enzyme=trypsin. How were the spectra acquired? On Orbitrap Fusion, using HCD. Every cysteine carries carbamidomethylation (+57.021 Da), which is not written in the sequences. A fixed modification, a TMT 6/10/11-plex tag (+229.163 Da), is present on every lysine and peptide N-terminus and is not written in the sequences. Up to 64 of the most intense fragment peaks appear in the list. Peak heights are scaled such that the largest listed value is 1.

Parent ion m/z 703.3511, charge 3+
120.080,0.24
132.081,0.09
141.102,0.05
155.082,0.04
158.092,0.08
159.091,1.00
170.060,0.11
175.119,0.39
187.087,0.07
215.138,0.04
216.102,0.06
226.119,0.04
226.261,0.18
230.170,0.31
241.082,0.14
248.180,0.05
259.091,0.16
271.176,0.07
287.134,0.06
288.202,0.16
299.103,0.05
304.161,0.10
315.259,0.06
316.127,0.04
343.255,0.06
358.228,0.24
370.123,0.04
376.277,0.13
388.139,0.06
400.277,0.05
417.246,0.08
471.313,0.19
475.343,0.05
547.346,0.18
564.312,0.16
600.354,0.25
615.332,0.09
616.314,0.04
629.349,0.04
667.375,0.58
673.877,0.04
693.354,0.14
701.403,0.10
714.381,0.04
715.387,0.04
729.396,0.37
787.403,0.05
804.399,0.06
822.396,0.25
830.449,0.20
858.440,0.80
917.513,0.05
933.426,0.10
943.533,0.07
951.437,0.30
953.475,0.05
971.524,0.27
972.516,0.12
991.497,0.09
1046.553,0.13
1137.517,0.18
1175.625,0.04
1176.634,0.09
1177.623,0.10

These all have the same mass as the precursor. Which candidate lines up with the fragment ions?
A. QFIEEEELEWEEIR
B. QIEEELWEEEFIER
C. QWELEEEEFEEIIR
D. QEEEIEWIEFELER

Chosen: B (QIEEELWEEEFIER).

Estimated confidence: 99%
Assignments:
159.091 imm. W
858.440 b5
175.119 y1
729.396 b4
230.170 cleaved tag
951.437 y7
971.524 b6
822.396 y6
600.354 b3
120.080 imm. F
358.228 b1
830.449 a5
471.313 b2
1137.517 y8
564.312 y4
259.091 int. EE
693.354 y5
241.082 int. EE-H2O
933.426 y7-H2O
304.161 y2
701.403 a4
417.246 y3
158.092 y1-NH3
943.533 a6
287.134 y2-NH3
316.127 int. WE